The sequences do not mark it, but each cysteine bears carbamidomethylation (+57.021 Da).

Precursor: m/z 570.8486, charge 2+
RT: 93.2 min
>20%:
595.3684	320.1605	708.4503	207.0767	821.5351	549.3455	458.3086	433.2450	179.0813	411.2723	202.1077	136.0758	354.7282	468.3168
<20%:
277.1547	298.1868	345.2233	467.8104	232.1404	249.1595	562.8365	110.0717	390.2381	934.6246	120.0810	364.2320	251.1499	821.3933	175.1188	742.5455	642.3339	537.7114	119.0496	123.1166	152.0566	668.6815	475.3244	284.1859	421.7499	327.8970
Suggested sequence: [Carbamyl]-YLLLHLLGR
Assignment confidence: firm, 99%
PTMs: carbamylation on the N-terminus
Formula: C54H89N15O12
Intensity explained: 77%
Cleavages seen: 8 of 8
Stretches of unproven order: none
Interpreted peaks: H immonium at 110.0717; Y immonium at 136.0758; y1 at 175.1188; a1 at 179.0813; b1 at 207.0767; y2 at 232.1404; internal LH at 251.1499; y5²⁺ at 298.1868; b2 at 320.1605; y3 at 345.2233; y6²⁺ at 354.7282; internal LLH at 364.2320; y7²⁺ at 411.2723; b3 at 433.2450; y4 at 458.3086; y8²⁺ at 467.8104; y5 at 595.3684; y6 at 708.4503; y7 at 821.5351; y8 at 934.6246

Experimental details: Sample: Homo sapiens. Enzyme: trypsin. Spectra were acquired by HCD fragmentation.